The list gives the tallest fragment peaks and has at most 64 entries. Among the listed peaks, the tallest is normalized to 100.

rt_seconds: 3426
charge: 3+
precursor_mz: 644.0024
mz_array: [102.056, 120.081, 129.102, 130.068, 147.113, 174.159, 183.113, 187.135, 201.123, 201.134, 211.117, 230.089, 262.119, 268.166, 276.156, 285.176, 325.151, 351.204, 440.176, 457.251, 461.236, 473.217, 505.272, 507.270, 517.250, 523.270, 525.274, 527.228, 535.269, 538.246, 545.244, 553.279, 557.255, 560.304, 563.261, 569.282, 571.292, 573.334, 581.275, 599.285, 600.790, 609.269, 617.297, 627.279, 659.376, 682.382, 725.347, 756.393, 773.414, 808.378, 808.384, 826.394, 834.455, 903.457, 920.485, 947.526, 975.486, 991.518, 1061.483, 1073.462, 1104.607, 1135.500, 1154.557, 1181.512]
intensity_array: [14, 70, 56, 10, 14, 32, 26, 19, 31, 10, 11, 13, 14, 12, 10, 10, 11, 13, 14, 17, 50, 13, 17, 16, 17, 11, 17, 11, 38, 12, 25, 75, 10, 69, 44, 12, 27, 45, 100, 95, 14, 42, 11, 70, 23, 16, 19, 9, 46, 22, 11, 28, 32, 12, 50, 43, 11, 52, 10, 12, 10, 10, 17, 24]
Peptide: EVNDPAVTIAFNVVGQEK [0.99]
Calculated mass: 1928.9844 Da | Error: +0.5 ppm | Neutral mass: 1928.985 Da | Order not fixed by the main ion series: E1-V7, G15-Q16
Ion assignments:
a1 102.056
imm(F) 120.081
y1-H2O 129.102
y2-NH3++ 130.068
y1 147.113
a2 201.123
internal PAV 268.166
y2 276.156
b3-H2O 325.151
b4-H2O 440.176
y4 461.236
y5 560.304
y6 659.376
b7 725.347
y7-NH3 756.393
y7 773.414
b8-H2O 808.384
b8 826.394
y8-NH3 903.457
y8 920.485
y9 991.518
y10 1104.607

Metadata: Digestion enzyme: trypsin.